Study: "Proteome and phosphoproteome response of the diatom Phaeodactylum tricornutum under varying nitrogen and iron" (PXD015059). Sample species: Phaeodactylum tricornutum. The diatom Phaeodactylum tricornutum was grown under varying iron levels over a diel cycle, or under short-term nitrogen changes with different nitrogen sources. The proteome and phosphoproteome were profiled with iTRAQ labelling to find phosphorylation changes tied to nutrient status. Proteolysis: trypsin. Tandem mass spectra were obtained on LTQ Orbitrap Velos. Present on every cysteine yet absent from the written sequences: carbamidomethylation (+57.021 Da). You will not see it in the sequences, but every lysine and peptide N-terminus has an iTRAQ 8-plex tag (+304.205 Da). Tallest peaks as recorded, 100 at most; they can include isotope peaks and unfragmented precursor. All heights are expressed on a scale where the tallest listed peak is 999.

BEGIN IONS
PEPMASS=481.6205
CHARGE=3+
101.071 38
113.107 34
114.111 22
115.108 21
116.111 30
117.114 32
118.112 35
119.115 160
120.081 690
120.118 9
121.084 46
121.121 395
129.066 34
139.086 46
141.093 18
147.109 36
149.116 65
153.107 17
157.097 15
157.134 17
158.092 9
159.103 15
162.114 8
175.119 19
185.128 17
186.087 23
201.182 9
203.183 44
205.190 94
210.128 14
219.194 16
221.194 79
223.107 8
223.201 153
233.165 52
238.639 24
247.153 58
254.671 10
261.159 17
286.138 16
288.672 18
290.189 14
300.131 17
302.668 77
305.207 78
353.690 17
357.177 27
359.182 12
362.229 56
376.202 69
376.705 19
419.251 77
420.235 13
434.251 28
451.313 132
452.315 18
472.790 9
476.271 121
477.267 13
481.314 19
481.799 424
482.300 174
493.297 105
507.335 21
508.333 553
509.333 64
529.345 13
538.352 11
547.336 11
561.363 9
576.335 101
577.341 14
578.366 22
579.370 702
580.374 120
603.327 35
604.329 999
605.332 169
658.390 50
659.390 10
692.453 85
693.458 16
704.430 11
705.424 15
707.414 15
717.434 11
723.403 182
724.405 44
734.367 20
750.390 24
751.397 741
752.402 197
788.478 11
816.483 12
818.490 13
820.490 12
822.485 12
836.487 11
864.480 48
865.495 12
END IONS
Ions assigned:
m/z 451.313: y1 +K
m/z 508.333: y2 +G
m/z 254.671: y2 2+
m/z 579.370: y3 +A
m/z 290.189: y3 2+
m/z 692.453: y4 +I
m/z 362.229: b1 +G
m/z 419.251: b2 +G
m/z 476.271: b3 +G
m/z 604.329: b4 +Q
m/z 751.397: b5 +F
m/z 864.480: b6 +I
m/z 561.363: y3-H2O
m/z 734.367: b5-NH3
m/z 576.335: a4
m/z 723.403: a5
m/z 836.487: a6
m/z 129.066: internal AG
m/z 158.092: internal GQ-CO
m/z 185.128: internal IA
m/z 186.087: internal GQ
m/z 261.159: internal FI
m/z 101.071: imm(Q)
m/z 305.207: cleaved tag
m/z 113.107: reporter
m/z 114.111: reporter
m/z 115.108: reporter
m/z 116.111: reporter
m/z 117.114: reporter
m/z 118.112: reporter
m/z 119.115: reporter
m/z 120.118: reporter
m/z 121.121: reporter
m/z 452.315: y1 13C
m/z 509.333: y2 13C
m/z 577.341: a4 13C
m/z 580.374: y3 13C
m/z 605.332: b4 13C
m/z 693.458: y4 13C
m/z 724.405: a5 13C
m/z 752.402: b5 13C
Call: GGGQFIAGK (confidence 0.99)
Mods: only the fixed ones; Chemical formula: C51[13C]14H107N17[15N]2O17; Theoretical neutral mass: 1441.8503 Da; Share of listed intensity explained: 65%; Cleavages seen: 8 of 8; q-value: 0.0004; Precursor neutral mass: 1441.840 Da; Residues the ladder does not order: none